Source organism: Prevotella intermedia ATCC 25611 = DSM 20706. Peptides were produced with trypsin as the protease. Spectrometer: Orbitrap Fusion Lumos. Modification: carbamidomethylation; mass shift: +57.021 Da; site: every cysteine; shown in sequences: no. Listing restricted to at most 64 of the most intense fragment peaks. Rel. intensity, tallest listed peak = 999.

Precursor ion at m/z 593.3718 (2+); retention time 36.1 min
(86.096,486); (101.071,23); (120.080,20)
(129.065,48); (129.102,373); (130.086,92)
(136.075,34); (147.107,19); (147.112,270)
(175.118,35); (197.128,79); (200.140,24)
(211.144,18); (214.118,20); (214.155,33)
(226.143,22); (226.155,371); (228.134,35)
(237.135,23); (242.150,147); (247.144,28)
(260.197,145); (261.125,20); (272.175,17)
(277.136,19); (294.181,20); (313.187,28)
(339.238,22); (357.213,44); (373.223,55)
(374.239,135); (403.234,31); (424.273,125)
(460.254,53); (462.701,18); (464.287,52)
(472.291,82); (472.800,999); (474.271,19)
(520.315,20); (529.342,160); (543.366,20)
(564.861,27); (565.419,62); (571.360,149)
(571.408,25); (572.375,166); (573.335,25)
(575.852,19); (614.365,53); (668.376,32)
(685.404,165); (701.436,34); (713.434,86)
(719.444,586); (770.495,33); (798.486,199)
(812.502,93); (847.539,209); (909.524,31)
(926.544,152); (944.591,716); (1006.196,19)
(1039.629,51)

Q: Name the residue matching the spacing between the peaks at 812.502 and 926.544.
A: The peaks are 114.042 apart, matching asparagine (N) with residue mass 114.043.

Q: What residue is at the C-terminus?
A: Lysine, K.

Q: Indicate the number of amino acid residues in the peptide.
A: The peptide is 11 residues long.

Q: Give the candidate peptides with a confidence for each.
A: GALPKFVVNIK, probability 99%

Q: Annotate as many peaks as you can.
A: y1 at 147.112, y2 at 260.197, y3 at 374.239, y5 at 572.375, y6 at 719.444, y7 at 847.539, y7++ at 424.273, y8 at 944.591, y8++ at 472.800, y9++ at 529.342, y10++ at 564.861, b2 at 129.065, b3 at 242.150, b6 at 614.365, b7 at 713.434, b8 at 812.502, b9 at 926.544, b10 at 1039.629, b10++ at 520.315, y1-H2O at 129.102, y1-NH3 at 130.086, y3-NH3 at 357.213, y8-NH3++ at 464.287, b9-NH3 at 909.524, a2 at 101.071, a3 at 214.155, int NI-CO at 200.140, int LP at 211.144, int VN at 214.118, int PK at 226.155, int NI at 228.134, int FV at 247.144, int VVN at 313.187, int LPK at 339.238, int PKF at 373.223, int FVVN at 460.254, int PKFV at 472.291, int PKFVV at 571.360, int PKFVVN at 685.404, Imm-L/I at 86.096, Imm-F at 120.080

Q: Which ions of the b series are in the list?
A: b2, b3, b6, b7, b8, b9 and b10.

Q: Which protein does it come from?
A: MotA/TolQ/ExbB proton channel family protein (CLI71_07610, A0A0H5B5E1), residues 99 to 109; the same sequence is also encoded elsewhere (other genes: 1).

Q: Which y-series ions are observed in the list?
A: y1, y2, y3, y5, y6, y7, y8, y9 and y10.

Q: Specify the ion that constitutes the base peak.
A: For m/z 472.800, the assignment is y8++: the last 8 residues (PKFVVNIK), charge 2+.